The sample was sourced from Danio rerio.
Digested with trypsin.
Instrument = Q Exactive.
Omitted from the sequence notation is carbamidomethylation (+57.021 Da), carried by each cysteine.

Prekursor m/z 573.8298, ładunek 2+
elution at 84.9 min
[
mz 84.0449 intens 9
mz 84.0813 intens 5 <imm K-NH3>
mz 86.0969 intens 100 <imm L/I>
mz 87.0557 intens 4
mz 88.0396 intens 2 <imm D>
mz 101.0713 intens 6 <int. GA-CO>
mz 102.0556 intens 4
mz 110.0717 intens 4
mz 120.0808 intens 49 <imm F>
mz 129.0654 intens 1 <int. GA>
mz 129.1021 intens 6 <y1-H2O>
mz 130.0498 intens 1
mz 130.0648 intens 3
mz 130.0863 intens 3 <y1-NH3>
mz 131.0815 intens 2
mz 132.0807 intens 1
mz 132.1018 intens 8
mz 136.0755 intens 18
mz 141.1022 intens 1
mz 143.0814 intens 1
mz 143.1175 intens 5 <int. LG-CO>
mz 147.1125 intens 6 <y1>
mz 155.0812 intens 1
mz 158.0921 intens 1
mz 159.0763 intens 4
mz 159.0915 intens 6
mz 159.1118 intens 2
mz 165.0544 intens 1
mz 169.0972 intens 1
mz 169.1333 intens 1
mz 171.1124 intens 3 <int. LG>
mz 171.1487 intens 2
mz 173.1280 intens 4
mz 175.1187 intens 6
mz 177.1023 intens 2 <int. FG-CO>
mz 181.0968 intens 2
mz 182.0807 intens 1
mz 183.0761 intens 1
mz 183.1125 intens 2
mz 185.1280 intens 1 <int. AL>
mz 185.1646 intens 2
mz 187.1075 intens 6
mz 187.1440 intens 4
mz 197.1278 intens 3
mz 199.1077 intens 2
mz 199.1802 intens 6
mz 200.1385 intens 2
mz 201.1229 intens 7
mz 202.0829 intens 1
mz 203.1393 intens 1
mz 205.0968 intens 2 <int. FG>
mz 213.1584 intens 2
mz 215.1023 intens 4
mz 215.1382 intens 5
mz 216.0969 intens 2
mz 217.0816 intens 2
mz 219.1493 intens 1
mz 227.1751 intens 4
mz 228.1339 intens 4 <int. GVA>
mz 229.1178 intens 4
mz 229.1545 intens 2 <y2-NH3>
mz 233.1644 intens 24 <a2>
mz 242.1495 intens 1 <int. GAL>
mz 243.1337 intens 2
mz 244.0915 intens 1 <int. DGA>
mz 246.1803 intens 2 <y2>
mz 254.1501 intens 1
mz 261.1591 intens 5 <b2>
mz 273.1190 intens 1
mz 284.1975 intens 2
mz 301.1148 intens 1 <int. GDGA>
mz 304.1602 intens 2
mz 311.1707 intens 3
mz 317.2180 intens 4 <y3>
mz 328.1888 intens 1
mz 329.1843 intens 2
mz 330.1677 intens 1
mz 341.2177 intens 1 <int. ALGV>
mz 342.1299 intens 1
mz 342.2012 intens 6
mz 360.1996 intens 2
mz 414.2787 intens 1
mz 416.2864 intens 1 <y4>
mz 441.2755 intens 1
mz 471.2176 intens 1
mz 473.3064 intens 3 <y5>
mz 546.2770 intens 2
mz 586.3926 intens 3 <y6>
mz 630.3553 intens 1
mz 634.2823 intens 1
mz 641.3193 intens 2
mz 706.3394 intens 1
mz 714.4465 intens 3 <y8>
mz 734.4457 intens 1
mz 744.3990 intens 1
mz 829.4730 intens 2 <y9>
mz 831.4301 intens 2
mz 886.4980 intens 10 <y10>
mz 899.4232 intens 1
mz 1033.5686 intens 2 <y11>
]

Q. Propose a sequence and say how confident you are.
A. LFGDGALGVAVK
Est. probability: 0.99

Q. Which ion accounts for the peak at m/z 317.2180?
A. The ion y3 gives the peak at m/z 317.2180; it corresponds to the last 3 residues (AVK), charge 1+.

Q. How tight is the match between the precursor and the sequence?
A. The error is +0.5 ppm, given a calculated m/z of 573.8295.